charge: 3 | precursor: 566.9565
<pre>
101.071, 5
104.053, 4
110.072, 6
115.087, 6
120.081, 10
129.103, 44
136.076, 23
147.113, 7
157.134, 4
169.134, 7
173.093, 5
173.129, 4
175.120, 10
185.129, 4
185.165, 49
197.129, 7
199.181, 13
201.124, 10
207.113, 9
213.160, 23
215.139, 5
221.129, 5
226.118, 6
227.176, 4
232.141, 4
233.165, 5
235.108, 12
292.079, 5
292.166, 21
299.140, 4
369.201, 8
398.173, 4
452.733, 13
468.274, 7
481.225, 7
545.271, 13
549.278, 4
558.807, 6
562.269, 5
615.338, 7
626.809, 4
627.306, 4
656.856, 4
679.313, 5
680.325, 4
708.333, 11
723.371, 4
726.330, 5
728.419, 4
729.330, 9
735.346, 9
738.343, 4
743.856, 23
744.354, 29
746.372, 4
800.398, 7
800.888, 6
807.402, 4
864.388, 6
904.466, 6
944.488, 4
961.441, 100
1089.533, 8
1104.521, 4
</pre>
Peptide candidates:
1. VLAYYKPEGELC(+57.02)TR (confidence 99%)
Calculated monoisotopic mass: 1697.8447 Da
Precursor error: +1.8 ppm
Explained intensity: 58%
Organism: Vibrio cholerae
Order not shown by the fragments: G9-E10, L11-T13
Peak identities:
immonium Y 136.076
internal-LA-CO 157.134
y(1) 175.120
internal-LA 185.129
a(2) 185.165
internal-AY-CO 207.113
b(2) 213.160
internal-AY 235.108
internal-YK 292.166
internal-AYY 398.173
y(8)^2 481.225
y(9)^2 545.271
y(4) 549.278
y(10)^2 626.809
y(10)^2 iso1 627.306
y(11)^2 708.333
y(6) 735.346
y(12)^2 743.856
y(12)^2 iso1 744.354
y(13)^2 800.398
y(7) 864.388
y(8) 961.441
y(9) 1089.533

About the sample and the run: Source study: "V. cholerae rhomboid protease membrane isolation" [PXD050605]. Species: Vibrio cholerae O1 biovar El Tor str. N16961. Cells lysed by French Press, membranes pelleted by ultracentrifugation, SDS-PAGE gel cut into 10 bands, in-gel trypsin digestion, nanoLC-MS/MS on Orbitrap Fusion Lumos, data-dependent acquisition. Conditions of this sample: strain: N16961; material: membrane fraction; fraction: gel band 10. Digestion of the proteins employed trypsin. Source instrument: Orbitrap Fusion Lumos.